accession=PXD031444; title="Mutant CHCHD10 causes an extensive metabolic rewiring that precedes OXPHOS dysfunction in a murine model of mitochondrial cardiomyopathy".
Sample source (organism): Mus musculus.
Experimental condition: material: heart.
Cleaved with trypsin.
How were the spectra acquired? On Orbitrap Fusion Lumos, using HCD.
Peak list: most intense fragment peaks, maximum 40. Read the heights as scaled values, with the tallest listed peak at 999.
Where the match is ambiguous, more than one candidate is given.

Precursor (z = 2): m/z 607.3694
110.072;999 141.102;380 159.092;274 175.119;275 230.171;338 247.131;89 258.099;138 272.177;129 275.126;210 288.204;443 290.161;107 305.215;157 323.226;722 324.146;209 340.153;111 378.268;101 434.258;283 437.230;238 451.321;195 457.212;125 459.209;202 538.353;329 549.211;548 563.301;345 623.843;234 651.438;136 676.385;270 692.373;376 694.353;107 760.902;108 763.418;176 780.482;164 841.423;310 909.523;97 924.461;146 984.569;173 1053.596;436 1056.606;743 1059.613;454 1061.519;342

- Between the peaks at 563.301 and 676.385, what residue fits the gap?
  With a residue mass of 113.084, leucine or isoleucine (L/I) matches the gap of 113.084.

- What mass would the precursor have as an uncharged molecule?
  Neutral mass = 2 × (m/z − 1.00728) = 1212.724 Da.

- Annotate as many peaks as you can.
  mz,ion
110.072,imm. H
175.119,y(1)
288.204,y(2)
305.215,whole tag
434.258,b(1)
563.301,b(2)
651.438,y(5)
676.385,b(3)
780.482,y(6)

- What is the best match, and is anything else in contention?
  (tmtpro)-EEILHLR
Probability: 0.90
Other possibilities: none

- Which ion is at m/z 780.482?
  At m/z 780.482: y(6), corresponding to the last 6 residues (EILHLR), charge 1+.

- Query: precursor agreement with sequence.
  The m/z should be 607.3648 in theory, so the error is +7.5 ppm.